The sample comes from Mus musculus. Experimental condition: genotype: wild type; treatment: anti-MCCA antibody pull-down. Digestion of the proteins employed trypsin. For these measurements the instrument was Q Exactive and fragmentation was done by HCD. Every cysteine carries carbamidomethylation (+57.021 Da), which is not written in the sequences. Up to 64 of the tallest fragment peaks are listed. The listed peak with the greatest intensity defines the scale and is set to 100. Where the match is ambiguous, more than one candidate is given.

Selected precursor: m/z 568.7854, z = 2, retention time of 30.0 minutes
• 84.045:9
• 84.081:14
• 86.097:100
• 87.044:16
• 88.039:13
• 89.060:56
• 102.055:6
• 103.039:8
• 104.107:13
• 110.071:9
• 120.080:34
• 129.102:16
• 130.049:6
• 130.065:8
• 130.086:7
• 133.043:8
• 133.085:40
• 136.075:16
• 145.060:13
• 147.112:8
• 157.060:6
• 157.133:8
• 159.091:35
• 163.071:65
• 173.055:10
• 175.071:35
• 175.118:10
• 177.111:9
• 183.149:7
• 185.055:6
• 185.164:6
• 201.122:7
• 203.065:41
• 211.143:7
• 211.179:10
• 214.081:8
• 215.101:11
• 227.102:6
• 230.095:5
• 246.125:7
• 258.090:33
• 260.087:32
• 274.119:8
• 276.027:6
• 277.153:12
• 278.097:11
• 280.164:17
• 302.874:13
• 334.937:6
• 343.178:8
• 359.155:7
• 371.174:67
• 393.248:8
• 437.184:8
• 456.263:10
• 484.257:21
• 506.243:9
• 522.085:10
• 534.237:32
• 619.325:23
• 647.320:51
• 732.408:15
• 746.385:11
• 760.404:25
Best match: LPCIYLVDSG
ID confidence: 99%
Modified residues: only the fixed ones
Theoretical neutral mass: 1135.5583 Da
Share of listed intensity explained: 48%
Bond coverage: 7 of 9
From protein: Methylcrotonoyl-CoA carboxylase beta chain, mitochondrial (Mccc2, Q3ULD5)
Protein positions: 165-174
Neutral mass: 1135.556 Da
Peptide ends: one end was not made by the enzyme
Order not shown by the fragments: L1-P2, S9-G10
Identified fragments: 163.071 y2 | 278.097 y3 | 211.143 b2 | 371.174 b3 | 484.257 b4 | 647.320 b5 | 760.404 b6 | 145.060 y2-H2O | 260.087 y3-H2O | 359.155 y4-H2O | 183.149 a2 | 343.178 a3 | 456.263 a4 | 619.325 a5 | 732.408 a6 | 437.184 int(CIY) | 534.237 int(PCIY) | 746.385 int(PCIYLV) | 86.097 Imm-L/I | 88.039 Imm-D | 133.043 Imm-C(cam) | 136.075 Imm-Y